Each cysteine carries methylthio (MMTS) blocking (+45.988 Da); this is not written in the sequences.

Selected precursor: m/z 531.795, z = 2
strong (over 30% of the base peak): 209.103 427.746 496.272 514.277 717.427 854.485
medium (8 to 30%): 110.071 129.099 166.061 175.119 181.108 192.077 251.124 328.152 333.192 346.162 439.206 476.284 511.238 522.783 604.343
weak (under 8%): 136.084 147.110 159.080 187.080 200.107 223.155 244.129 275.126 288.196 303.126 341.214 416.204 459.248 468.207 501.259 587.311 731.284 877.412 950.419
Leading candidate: AHHLQSTIR (confidence 99%)
Modified residues: none
Calculated monoisotopic mass: 1061.5730 Da
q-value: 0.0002
Neutral mass: 1061.575 Da
Residues whose order the peaks leave open: S6-I8
Ions assigned:
  110.071 imm. H
  175.119 y1
  181.108 a2
  209.103 b2
  275.126 HH internal
  328.152 b3-H2O
  346.162 b3
  427.746 y7++
  459.248 b4
  476.284 y4
  496.272 y8++
  522.783 prec-H2O++
  587.311 b5
  604.343 y5
  717.427 y6
  854.485 y7

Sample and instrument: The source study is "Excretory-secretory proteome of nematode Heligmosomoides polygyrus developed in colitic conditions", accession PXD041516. Source organism: Heligmosomoides polygyrus bakeri. Recorded for this sample: material: excretory-secretory products; time: L4 stage (6 days post infection). Enzymatic digestion was performed using trypsin. The instrument was LTQ Orbitrap Elite.